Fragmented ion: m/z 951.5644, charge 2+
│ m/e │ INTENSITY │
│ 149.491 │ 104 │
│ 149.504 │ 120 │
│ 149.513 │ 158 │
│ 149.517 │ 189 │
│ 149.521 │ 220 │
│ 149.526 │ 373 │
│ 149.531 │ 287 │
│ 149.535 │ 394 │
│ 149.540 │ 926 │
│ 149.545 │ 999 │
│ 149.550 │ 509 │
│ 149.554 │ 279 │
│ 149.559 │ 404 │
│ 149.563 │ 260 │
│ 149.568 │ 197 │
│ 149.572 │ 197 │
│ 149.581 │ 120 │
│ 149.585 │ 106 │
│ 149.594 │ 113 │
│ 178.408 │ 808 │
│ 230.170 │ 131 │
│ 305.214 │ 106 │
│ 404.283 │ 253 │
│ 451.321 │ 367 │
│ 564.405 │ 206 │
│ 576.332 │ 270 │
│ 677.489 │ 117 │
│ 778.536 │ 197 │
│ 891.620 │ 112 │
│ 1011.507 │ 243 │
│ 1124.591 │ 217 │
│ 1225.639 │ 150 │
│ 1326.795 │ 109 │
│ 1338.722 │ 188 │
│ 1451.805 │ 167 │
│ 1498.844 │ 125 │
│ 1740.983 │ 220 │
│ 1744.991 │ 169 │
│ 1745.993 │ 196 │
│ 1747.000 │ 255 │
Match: [+304.2071]-VGDYSGQITLLK[+304.2071] [firm, 99%]
PTMs: a TMTpro tag on the N-terminus and a TMTpro tag on K12 | Elemental formula: C74[13C]14H146N16[15N]4O25 | Matched intensity: 27% | Source protein: WD repeat and FYVE domain-containing protein 1 (WDFY1, Q8IWB7) | Protein positions: 172-183 | Protein's organism: Homo sapiens | Termini: one end was not made by the enzyme | Stretches of unproven order: G2-D3, Y4-Q7
Fragment assignments: y(1)+ (451.32) | b(3)+ (576.33) | b(1)+ (404.28) | b(7)+ (1011.51) | b(8)+ (1124.59) | y(2)+ (564.41) | y(4)+ (778.54) | b(10)+ (1338.72) | b(11)+ (1451.81) | b(9)+ (1225.64) | y(11)+ (1498.84) | y(3)+ (677.49) | y(5)+ (891.62) | y(9)+ (1326.80) | cleaved tag (305.21)

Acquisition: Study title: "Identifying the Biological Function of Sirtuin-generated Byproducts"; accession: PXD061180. The sample was obtained from Homo sapiens. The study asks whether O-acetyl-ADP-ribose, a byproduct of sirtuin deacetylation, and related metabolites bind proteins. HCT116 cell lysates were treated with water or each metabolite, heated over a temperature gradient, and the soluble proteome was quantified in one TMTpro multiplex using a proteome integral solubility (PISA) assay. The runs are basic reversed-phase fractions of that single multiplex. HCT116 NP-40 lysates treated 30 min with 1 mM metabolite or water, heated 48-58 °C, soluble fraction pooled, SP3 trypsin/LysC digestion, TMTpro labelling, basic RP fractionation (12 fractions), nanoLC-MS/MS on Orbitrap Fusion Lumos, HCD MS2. Experimental condition: strain: HCT116; material: cell lysate; extract: soluble fraction after 48-58 °C heat gradient; multiplexed treatments: water control, O-acetyl-ADP-ribose, ADP-ribose, nicotinamide, NAD, AMP (1 mM each). For digestion, trypsin was used. Spectra were recorded on Orbitrap Fusion Lumos using HCD fragmentation.